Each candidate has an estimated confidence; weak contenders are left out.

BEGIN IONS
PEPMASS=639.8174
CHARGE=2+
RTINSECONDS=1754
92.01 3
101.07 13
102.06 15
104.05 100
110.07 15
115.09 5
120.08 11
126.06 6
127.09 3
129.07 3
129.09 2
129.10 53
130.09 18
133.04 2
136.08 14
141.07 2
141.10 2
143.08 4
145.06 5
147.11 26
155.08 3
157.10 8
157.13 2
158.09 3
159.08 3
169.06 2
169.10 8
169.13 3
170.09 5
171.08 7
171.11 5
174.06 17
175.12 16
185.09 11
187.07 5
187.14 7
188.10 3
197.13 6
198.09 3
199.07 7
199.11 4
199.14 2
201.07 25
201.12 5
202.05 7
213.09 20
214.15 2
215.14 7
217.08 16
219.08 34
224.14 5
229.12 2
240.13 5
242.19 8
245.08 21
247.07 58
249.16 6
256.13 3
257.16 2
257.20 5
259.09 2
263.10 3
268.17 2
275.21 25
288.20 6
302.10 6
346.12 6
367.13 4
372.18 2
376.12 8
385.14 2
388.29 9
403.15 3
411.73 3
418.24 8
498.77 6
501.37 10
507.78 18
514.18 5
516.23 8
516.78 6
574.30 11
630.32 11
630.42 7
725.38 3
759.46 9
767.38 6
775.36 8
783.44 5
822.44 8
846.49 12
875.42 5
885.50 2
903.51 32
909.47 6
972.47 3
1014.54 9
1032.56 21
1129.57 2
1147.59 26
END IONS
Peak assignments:
| m/z | ion |
|---|---|
| 102.06 | imm(E) |
| 104.05 | imm(M) |
| 129.10 | y1-H2O |
| 130.09 | y1-NH3 |
| 145.06 | internal-GS |
| 147.11 | y1 |
| 159.08 | internal-EG-CO |
| 169.06 | internal-EG-H2O |
| 187.07 | internal-EG |
| 199.07 | internal-SE-H2O |
| 217.08 | internal-SE |
| 219.08 | a2 |
| 242.19 | internal-LK |
| 245.08 | internal-DE |
| 247.07 | b2 |
| 257.20 | y2-H2O |
| 259.09 | internal-EE |
| 275.21 | y2 |
| 302.10 | internal-DEG |
| 346.12 | internal-SEE |
| 372.18 | internal-EEL |
| 376.12 | b3 |
| 388.29 | y3 |
| 403.15 | internal-EGSE |
| 501.37 | y4 |
| 507.78 | y9-H2O^2 |
| 516.78 | y9^2 |
| 574.30 | y10^2 |
| 630.42 | y5 |
| 759.46 | y6 |
| 846.49 | y7 |
| 885.50 | y8-H2O |
| 903.51 | y8 |
| 1014.54 | y9-H2O |
| 1032.56 | y9 |
| 1129.57 | y10-H2O |
| 1147.59 | y10 |
Putative IDs:
- MDEGSEELLKK (99%)
Modified residues: none
Theoretical neutral mass: 1277.6173 Da
Mass error: +2.3 ppm
Explained intensity: 61%
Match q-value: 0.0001
Observed mass: 1277.620 Da

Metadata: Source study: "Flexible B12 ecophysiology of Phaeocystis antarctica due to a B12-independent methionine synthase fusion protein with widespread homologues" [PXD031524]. The sample derives from Phaeocystis antarctica. The proteins underwent trypsin digestion. Instrument of acquisition: Q Exactive.